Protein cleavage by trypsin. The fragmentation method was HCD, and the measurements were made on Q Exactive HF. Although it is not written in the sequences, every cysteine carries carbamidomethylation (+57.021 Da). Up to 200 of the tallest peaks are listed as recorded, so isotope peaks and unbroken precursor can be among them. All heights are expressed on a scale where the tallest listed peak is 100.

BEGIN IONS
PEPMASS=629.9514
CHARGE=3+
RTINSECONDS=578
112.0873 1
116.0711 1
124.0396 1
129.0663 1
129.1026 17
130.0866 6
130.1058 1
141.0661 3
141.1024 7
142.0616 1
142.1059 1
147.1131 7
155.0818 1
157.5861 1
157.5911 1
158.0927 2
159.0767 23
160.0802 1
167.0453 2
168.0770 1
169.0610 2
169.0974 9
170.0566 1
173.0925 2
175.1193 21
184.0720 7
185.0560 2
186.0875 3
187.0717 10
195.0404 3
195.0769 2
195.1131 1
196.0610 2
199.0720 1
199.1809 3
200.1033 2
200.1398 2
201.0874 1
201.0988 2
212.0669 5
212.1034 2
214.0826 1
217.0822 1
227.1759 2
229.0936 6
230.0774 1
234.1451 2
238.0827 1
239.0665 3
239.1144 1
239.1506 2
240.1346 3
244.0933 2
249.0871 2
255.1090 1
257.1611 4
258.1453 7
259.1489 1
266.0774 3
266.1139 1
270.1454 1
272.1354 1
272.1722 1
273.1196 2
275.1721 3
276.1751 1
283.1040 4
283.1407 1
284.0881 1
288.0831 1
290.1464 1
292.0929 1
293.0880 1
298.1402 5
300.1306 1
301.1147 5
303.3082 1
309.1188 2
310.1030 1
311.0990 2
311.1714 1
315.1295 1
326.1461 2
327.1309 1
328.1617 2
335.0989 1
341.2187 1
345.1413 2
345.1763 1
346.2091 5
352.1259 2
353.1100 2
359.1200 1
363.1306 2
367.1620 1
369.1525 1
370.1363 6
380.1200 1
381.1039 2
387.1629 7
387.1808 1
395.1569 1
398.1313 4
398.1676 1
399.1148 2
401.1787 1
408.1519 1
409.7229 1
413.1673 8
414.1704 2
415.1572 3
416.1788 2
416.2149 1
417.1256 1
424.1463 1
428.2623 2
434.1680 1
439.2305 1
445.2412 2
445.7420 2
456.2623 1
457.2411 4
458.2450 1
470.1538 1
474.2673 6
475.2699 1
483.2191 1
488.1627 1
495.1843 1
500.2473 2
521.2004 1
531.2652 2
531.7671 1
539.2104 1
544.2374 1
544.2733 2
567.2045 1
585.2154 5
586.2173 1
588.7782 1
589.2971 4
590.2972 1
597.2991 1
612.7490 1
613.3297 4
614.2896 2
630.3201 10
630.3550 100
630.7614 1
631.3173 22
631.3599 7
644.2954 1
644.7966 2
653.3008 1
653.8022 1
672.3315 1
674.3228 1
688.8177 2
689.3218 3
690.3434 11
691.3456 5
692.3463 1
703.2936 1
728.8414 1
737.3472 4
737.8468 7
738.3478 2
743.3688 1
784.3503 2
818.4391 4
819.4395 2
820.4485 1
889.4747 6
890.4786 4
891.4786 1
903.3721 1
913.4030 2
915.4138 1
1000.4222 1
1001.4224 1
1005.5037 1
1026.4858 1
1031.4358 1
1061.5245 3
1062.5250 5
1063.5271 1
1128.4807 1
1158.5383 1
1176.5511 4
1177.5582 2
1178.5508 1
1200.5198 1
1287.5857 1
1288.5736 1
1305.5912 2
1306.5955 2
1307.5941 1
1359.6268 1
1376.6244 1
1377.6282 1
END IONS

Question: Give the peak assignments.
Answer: 159.0767 (a_2), 129.1026 (y_1-H2O), 690.3434 (y_6), 187.0717 (b_2), 413.1673 (int. PAEN(deam)), 387.1629 (a_4), 147.1131 (y_1), 258.1453 (y_2-NH3), 130.0866 (y_1-NH3), 474.2673 (y_4), 889.4747 (y_8), 585.2154 (int. PAEN(deam)GD), 691.3456 (y_6 13C), 346.2091 (y_3), 298.1402 (int. PAE), 301.1147 (b_3), 1062.5250 (y_10 13C), 398.1313 (b_4-NH3), 283.1040 (b_3-H2O), 1176.5511 (y_11), 457.2411 (y_4-NH3), 890.4786 (y_8 13C), 818.4391 (y_7), 589.2971 (y_5), 737.3472 (y_14^2), 257.1611 (y_2-H2O), 1061.5245 (y_10), 275.1721 (y_2), 415.1572 (b_4), 1177.5582 (y_11 13C), 345.1413 (int. TDQ), 819.4395 (y_7 13C), 1306.5955 (y_12 13C), 273.1196 (a_3), 414.1704 (int. PAEN(deam) 13C), 445.2412 (y_8^2), 169.0610 (b_2-H2O), 416.1788 (int. TDQA), 1305.5912 (y_12), 688.8177 (y_13^2), 326.1461 (int. NNP), 445.7420 (y_8^2 13C), 531.2652 (y_10^2), 244.0933 (int. GDA), 644.7966 (y_12-H2O^2 13C), 328.1617 (int. QAQ), 284.0881 (b_3-NH3), 300.1306 (int. ANN), 531.7671 (y_10^2 13C), 586.2173 (int. PAEN(deam)GD 13C), 283.1407 (int. NPA), 672.3315 (y_6-H2O), 1376.6244 (y_13), 259.1489 (y_2-NH3 13C), 653.3008 (y_12^2), 653.8022 (y_12^2 13C), 1377.6282 (y_13 13C), 692.3463 (y_6 13C2), 1287.5857 (y_12-H2O), 1063.5271 (y_10 13C2), 327.1309 (int. TDQ-H2O), 359.1200 (int. N(deam)GDA), 417.1256 (int. EN(deam)GD), 458.2450 (y_4-NH3 13C), 644.2954 (y_12-H2O^2), 590.2972 (y_5 13C), 160.0802 (a_2 13C), 288.0831 (int. N(deam)GD), 409.7229 (y_7^2), 495.1843 (b_5-NH3), 416.2149 (int. DAKT), 1307.5941 (y_12 13C2), 475.2699 (y_4 13C), 588.7782 (y_11^2), 345.1763 (int. KTD), 315.1295 (int. DQA), 130.1058 (y_1-H2O 13C), 820.4485 (y_7 13C2), 891.4786 (y_8 13C2), 1158.5383 (y_11-H2O), 276.1751 (y_2 13C)

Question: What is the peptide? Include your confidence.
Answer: DANNPAEN(deam)GDAKTDQAQK - 99%

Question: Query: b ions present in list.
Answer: b2, b3 and b4.

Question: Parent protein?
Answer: Non-histone chromosomal protein HMG-17 (Hmgn2, P09602), residues 65 to 82.